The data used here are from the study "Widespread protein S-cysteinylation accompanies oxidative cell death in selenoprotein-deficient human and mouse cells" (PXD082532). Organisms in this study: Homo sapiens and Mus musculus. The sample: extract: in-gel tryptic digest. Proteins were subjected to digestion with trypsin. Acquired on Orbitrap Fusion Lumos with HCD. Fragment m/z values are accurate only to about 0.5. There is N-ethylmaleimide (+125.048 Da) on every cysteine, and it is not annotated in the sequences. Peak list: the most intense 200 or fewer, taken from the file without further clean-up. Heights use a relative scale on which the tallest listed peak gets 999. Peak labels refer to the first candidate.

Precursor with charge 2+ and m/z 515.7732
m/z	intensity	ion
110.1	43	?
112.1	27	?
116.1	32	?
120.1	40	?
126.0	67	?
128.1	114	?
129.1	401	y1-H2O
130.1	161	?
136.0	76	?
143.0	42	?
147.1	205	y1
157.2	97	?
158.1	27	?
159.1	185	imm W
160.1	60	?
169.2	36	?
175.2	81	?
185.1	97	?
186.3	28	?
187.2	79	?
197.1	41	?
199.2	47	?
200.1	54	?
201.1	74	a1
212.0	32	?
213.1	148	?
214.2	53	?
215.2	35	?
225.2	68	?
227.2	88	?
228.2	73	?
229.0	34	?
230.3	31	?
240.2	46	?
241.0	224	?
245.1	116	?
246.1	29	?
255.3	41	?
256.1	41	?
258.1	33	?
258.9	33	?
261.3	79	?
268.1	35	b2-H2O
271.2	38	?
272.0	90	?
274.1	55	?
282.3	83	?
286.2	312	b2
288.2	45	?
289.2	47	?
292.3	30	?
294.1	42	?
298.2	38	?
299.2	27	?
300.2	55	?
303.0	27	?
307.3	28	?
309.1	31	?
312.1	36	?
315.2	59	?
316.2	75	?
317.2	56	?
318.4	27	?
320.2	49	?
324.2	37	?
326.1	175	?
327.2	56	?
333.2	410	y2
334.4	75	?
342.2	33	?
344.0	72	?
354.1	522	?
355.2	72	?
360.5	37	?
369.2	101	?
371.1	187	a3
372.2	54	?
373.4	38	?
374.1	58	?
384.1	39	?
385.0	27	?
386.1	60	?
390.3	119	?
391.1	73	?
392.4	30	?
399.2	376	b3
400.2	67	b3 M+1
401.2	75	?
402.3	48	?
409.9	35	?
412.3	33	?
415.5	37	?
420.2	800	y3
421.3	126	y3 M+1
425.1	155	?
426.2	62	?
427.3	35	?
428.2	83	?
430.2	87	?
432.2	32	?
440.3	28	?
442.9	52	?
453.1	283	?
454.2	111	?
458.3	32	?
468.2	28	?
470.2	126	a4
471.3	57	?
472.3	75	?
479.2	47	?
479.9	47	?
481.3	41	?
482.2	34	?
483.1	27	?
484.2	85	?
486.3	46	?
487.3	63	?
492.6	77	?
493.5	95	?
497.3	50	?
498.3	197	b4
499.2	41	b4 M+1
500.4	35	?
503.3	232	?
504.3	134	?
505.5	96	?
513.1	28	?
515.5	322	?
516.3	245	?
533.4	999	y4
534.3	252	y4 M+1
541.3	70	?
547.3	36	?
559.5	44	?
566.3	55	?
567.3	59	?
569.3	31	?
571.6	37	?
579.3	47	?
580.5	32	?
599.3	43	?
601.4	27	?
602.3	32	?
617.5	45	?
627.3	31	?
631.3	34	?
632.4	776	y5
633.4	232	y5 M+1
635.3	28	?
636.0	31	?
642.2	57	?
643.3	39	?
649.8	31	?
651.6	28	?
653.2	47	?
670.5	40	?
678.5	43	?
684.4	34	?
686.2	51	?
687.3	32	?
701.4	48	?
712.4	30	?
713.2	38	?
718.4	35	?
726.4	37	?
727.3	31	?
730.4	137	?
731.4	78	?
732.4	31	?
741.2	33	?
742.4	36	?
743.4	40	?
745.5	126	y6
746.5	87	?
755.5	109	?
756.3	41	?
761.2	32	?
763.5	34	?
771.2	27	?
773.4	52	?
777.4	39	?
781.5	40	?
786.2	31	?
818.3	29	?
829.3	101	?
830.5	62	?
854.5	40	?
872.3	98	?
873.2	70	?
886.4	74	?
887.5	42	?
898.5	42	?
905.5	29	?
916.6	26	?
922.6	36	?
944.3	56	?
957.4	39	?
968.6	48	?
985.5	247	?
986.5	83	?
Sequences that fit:
  CGLVLSWK | very high, 99%
Modified residues: only the fixed ones
Error: +0.1 ppm
Cleavages seen: 6 of 7
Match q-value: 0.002
Residues the ladder does not order: C1-G2